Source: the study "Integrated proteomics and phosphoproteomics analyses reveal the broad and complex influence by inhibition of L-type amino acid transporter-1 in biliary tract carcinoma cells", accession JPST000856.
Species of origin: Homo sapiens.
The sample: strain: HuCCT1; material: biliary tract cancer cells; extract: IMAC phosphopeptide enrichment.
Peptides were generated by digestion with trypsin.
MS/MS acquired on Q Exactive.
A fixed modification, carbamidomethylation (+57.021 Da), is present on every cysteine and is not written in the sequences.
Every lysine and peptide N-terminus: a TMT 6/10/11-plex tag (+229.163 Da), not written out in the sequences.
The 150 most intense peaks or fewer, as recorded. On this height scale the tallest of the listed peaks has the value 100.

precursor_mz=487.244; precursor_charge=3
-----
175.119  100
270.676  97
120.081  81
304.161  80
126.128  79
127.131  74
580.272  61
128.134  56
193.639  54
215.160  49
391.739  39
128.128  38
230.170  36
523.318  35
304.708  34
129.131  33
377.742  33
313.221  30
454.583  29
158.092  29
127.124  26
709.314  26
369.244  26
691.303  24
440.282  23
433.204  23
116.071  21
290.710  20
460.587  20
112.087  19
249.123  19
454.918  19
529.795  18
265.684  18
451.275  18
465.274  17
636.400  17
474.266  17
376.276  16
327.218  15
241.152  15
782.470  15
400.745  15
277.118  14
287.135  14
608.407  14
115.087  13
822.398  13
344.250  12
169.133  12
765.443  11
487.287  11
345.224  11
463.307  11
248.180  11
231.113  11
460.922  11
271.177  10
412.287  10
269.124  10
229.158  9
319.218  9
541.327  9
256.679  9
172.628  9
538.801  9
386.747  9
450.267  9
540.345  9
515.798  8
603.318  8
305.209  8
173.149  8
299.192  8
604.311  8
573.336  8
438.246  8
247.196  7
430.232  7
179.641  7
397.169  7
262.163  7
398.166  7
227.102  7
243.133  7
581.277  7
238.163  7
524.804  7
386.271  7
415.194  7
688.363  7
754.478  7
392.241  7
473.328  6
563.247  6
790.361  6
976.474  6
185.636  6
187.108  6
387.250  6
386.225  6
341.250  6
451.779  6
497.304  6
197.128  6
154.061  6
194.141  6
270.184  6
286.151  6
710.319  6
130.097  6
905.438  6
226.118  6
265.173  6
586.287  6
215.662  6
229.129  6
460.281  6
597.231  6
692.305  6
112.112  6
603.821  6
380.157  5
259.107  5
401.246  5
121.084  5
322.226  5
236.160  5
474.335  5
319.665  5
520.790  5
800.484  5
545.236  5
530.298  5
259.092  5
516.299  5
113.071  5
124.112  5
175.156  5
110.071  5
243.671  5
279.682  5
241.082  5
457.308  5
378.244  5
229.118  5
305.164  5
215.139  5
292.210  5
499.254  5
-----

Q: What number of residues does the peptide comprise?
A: Peptide length = 9 residues.

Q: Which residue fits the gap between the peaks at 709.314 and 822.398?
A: A difference of 113.084 is observed; it matches leucine or isoleucine (L/I), residue mass 113.084.

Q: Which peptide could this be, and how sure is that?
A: RAT(ph)LEFEER
Confidence: 99%

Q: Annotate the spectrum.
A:
  175.12 y1
  270.68 b3-H3PO4(2+)
  120.08 F immonium
  304.16 y2
  126.13 reporter ion
  127.13 reporter ion
  580.27 y4
  128.13 reporter ion
  193.64 b1(2+)
  391.74 b5-H3PO4(2+)
  128.13 reporter ion
  230.17 intact tag
  129.13 reporter ion
  454.58 prec-H3PO4(3+)
  158.09 y1-NH3
  127.12 reporter ion
  709.31 y5
  691.30 y5-H2O
  440.28 b2-NH3
  433.20 y3
  112.09 R-NH3 immonium
  249.12 int(EF-CO)
  454.92 prec-H3PO4(3+) M+1
  529.80 b7-H3PO4(2+)
  465.27 b6-H3PO4(2+)
  327.22 b4-H3PO4(2+)
  782.47 b5-H3PO4
  277.12 int(EF)
  287.14 y2-NH3
  822.40 y6
  271.18 b3-H3PO4(2+) M+1
  229.16 b2(2+)
  540.35 b3-H3PO4
  243.13 int(LE)
  581.28 y4 M+1
  386.27 b1
  415.19 y3-H2O
  392.24 b5-H3PO4(2+) M+1
  563.25 y4-NH3
  976.47 y8-H3PO4
  194.14 b1(2+) M+1
  286.15 y2-H2O
  710.32 y5 M+1
  905.44 y7-H3PO4
  692.31 y5-H2O M+1
  259.11 int(EF-H2O)
  121.08 F immonium M+1
  319.67 b3(2+)
  530.30 b7-H3PO4(2+) M+1
  259.09 int(EE)
  241.08 int(EE-H2O)
  457.31 b2
  305.16 y2 M+1
  215.14 int(LE-CO)

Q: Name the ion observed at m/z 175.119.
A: It is y1 at m/z 175.119: the last residue (R), charge 1+.

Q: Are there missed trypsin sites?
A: The enzyme failed to cut after R1, giving a count of 1.

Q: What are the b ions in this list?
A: b1, b2 and b3.

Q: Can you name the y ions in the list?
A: y1, y2, y3, y4, y5 and y6.